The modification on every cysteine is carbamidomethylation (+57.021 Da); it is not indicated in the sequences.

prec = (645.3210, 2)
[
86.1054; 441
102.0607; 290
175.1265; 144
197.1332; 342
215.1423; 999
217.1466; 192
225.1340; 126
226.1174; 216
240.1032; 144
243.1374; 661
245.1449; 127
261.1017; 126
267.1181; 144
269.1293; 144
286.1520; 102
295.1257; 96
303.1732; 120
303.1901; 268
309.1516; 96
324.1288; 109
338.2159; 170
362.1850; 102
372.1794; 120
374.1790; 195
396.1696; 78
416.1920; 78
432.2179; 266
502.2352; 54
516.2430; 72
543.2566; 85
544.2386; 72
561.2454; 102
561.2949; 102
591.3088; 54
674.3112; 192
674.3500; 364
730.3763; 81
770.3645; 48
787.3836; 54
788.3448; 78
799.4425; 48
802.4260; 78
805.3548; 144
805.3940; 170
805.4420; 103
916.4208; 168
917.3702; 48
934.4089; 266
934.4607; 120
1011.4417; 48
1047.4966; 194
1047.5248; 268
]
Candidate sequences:
1. EILEMLEEQR (favoured)
2. EIIEMLEEQR (outside chance)
These differ only by I and L, which have the same mass.
Ions assigned for the leading candidate:
215.1423 a2
243.1374 b2
286.1520 y2-NH3
303.1732 y2
338.2159 b3-H2O
372.1794 int(LEE)
374.1790 int(LEM)
432.2179 y3
543.2566 y4-H2O
544.2386 y4-NH3
561.2454 y4
674.3500 y5
787.3836 y6-H2O
788.3448 y6-NH3
805.3940 y6
916.4208 y7-H2O
917.3702 y7-NH3
934.4089 y7
1047.5248 y8

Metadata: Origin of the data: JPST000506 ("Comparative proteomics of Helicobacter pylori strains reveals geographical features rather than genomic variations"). Experimental condition: organism: Helicobacter pylori. The proteins were cleaved with trypsin.